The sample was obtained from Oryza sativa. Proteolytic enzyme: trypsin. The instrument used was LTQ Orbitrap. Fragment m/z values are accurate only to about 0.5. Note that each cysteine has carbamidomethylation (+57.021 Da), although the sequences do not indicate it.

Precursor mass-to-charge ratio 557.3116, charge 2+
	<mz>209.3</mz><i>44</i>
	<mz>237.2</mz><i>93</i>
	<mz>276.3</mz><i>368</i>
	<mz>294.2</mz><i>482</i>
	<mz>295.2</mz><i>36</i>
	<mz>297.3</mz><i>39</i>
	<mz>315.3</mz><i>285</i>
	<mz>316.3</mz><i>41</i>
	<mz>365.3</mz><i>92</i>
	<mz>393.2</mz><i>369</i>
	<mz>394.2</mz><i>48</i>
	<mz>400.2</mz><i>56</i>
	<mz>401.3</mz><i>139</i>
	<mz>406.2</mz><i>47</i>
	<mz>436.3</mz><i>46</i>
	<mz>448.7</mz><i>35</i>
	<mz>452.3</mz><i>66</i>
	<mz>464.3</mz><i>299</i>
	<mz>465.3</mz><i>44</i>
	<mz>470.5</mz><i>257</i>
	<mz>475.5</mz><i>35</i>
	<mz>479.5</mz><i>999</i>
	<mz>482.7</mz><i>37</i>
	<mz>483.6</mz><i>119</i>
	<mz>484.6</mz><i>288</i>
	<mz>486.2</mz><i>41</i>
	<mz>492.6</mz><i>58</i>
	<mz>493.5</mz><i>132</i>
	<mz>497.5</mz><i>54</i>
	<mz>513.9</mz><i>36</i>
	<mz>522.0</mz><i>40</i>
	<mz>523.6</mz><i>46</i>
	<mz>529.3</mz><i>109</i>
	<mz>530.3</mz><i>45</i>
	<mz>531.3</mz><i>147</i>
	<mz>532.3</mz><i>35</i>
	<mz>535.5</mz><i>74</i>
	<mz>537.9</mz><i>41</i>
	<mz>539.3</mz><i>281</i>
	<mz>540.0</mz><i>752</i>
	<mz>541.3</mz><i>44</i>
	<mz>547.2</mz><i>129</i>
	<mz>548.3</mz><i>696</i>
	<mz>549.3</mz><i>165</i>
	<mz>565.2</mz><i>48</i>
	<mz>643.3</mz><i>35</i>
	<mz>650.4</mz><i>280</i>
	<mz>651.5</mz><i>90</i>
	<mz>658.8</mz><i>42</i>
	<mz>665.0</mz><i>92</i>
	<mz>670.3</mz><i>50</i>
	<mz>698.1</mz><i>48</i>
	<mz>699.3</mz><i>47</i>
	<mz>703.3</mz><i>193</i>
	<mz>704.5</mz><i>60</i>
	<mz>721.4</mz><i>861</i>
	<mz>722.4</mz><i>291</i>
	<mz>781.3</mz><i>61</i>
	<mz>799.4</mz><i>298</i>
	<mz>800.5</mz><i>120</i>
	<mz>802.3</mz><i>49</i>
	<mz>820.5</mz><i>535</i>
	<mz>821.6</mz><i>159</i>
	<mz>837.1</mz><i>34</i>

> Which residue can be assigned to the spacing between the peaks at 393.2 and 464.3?
For a gap of 71.1, the match is alanine (A), with residue mass 71.0.

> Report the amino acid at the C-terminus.
The residue is lysine (K).

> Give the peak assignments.
315.3  y3
452.3  y4
549.3  y5
650.4  y6
721.4  y7
820.5  y8
479.5  y9 2+
294.2  b3
393.2  b4
464.3  b5
565.2  b6
799.4  b8
297.3  y3-H2O
531.3  y5-H2O
547.2  b6-H2O
365.3  a4
436.3  a5
548.3  precursor-H2O 2+
394.2  b4 isotope
465.3  b5 isotope
651.5  y6 isotope
722.4  y7 isotope
800.5  b8 isotope
821.6  y8 isotope

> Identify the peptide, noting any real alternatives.
GVHVATPHPAK, probability 99%

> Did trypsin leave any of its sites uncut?
No site was missed.